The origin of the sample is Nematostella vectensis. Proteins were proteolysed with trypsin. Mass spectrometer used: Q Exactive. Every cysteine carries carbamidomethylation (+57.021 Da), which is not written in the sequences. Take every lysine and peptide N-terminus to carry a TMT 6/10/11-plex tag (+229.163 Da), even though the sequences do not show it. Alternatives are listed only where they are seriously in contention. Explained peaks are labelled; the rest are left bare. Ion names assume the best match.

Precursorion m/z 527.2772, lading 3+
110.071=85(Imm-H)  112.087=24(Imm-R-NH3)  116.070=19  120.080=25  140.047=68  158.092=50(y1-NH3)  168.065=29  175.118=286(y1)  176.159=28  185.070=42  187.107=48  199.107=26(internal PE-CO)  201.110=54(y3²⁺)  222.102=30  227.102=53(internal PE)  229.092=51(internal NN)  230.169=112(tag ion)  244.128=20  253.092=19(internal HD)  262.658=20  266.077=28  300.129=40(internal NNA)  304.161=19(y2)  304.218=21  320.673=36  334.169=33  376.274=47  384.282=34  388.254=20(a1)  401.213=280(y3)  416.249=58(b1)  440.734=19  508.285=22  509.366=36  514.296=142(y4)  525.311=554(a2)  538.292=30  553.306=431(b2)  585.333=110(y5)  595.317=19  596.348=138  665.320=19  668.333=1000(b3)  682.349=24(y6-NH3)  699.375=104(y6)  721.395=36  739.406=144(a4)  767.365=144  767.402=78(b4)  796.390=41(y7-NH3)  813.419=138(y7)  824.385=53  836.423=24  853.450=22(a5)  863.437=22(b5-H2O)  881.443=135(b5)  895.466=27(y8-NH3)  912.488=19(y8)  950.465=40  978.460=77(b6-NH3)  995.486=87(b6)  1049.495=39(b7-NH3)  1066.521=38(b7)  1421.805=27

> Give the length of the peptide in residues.
Its length is 11 residues.

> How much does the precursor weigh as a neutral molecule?
That works out to 1578.810 Da: (m/z − 1.00728) × 3.

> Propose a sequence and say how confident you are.
WHDVNNALPER (confident)

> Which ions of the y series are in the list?
y1, y2, y3, y4, y5, y6, y7 and y8.